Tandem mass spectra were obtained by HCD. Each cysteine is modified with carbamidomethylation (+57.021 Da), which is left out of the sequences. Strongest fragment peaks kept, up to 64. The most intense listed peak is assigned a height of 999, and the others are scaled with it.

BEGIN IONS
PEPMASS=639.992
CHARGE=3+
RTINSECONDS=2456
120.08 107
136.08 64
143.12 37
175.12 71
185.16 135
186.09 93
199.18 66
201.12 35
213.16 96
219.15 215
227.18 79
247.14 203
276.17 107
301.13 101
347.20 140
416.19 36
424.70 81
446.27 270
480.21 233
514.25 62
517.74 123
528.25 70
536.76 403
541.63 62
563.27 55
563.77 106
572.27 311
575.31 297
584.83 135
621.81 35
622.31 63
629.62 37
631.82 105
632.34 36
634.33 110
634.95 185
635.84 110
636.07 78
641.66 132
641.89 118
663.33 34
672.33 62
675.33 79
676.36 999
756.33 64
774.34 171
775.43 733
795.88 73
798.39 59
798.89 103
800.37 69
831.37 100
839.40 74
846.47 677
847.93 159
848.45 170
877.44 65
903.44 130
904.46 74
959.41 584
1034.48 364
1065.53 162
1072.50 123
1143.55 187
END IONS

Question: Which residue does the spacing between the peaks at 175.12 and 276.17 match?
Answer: The match is threonine (T): gap 101.05, residue mass 101.05.

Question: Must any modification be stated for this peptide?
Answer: No, none.

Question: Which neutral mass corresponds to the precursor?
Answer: Subtract 1.00728 from the m/z and multiply the result by 3: 1916.954 Da.

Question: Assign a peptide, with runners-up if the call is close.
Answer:
1. YHISDSAGQLAVTEVATR (confident)

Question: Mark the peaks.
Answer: y1 (175.12), y2 (276.17), y3 (347.20), y4 (446.27), y5 (575.31), y6 (676.36), y7 (775.43), y8 (846.47), b2 (301.13), b7 (774.34), b8 (831.37), b8++ (416.19), b9 (959.41), b9++ (480.21), b10 (1072.50), b10++ (536.76), b11 (1143.55), b11++ (572.27), b12++ (621.81), b13++ (672.33), b7-H2O (756.33), b11-H2O++ (563.27), b11-NH3++ (563.77), b13-H2O++ (663.33), p-NH3+++ (634.33), int. GQ (186.09), int. IS (201.12), immonium Y (136.08)